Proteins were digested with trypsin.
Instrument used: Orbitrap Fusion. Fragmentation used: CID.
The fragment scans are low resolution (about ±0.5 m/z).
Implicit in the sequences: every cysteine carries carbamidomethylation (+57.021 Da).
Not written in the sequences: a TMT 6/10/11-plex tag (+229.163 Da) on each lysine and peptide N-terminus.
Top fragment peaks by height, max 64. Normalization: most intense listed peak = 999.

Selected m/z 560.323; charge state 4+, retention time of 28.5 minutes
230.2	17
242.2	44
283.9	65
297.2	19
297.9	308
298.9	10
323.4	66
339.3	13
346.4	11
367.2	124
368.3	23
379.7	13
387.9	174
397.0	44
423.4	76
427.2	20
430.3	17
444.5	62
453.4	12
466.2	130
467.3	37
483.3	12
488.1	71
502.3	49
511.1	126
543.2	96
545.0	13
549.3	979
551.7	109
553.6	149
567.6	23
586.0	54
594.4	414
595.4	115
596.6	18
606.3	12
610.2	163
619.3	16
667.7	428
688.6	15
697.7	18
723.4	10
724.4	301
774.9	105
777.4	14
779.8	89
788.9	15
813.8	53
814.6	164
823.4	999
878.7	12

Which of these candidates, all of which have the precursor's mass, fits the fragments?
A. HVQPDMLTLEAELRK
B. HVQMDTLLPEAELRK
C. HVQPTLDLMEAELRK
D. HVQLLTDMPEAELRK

Option C. Ion matches (b and y): 14 for A, 13 for B, 22 for C and 13 for D.

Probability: 0.99
Assigned peaks:
  297.9 b3²⁺
  323.4 y3²⁺
  367.2 b1
  368.3 b1+i
  387.9 y4²⁺ or b5-H2O²⁺
  397.0 b5²⁺
  423.4 y5²⁺
  466.2 b2
  467.3 b2+i
  488.1 y6²⁺
  511.1 b7²⁺
  549.3 y12³⁺
  553.6 y7²⁺
  567.6 b8²⁺
  594.4 b3
  595.4 b3+i
  610.2 y8²⁺
  667.7 y9²⁺
  724.4 y10²⁺
  823.4 y12²⁺